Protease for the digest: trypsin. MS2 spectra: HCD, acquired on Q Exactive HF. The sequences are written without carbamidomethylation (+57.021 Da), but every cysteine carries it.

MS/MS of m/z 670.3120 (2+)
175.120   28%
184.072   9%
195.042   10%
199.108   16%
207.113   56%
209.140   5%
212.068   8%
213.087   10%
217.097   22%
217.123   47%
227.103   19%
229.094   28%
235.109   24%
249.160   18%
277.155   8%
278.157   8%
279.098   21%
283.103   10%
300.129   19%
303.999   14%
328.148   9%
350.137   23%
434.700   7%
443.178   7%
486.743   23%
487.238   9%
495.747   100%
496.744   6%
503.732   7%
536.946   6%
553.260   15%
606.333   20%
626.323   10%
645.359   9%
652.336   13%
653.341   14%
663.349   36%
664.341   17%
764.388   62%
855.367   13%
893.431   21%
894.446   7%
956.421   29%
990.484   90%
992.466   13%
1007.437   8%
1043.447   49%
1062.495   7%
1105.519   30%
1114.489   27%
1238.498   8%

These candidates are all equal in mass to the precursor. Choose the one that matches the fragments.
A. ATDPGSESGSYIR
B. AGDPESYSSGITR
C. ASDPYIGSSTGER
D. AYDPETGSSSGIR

D. Matching b and y ions: 1 for A, 1 for B, 1 for C and 10 for D.

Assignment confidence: 0.99
Assigned peaks: 175.120: y1, 663.349: y7, 764.388: y8, 893.431: y9, 990.484: y10, 495.747: y10++, 1105.519: y11, 553.260: y11++, 235.109: b2, 350.137: b3, 486.743: y10-H2O++, 487.238: y10-NH3++, 217.097: b2-H2O, 207.113: a2, 199.108: PE-CO internal, 213.087: DP internal, 227.103: PE internal, 279.098: YD internal, 328.148: PET internal, 443.178: DPET internal